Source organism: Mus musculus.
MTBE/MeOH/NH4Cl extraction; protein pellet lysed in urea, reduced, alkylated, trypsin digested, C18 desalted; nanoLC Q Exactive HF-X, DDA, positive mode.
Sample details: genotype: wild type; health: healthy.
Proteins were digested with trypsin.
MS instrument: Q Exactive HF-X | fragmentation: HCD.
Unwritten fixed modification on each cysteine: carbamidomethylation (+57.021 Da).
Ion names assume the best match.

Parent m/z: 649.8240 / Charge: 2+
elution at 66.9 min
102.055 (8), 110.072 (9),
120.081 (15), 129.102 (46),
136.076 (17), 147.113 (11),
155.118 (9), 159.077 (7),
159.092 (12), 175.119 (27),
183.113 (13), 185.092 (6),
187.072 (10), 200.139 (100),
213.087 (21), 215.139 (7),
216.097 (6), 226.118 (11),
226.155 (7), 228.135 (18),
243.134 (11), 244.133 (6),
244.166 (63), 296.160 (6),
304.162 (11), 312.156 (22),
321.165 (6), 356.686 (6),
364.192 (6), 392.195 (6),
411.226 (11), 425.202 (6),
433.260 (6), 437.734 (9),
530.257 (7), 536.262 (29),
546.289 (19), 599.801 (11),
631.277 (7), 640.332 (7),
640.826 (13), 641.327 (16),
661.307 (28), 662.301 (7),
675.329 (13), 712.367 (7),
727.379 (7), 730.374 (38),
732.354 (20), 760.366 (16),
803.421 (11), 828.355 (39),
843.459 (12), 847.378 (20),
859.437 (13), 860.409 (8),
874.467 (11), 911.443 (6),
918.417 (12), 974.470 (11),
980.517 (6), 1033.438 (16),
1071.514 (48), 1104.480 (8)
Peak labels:
  147.113 y1+
  244.166 y2+
  530.257 y5+
  661.307 y6+
  760.366 y7+
  859.437 y8+
  974.470 y9+
  1071.514 y10+
  536.262 y10++
  228.135 b2+
  129.102 y1-H2O+
  226.155 y2-H2O+
  200.139 a2+
  640.826 parent-H2O++
  312.156 internal PDV
  411.226 internal PDVV
  641.327 parent-H2O++ 13C
Peptide: NLPDVVMNGDPK, almost certain
Modifications: none | Calculated mass: 1297.6336 Da | Share of listed intensity explained: 46% | Bond coverage: 8 of 11 | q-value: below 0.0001 | Species: Mus musculus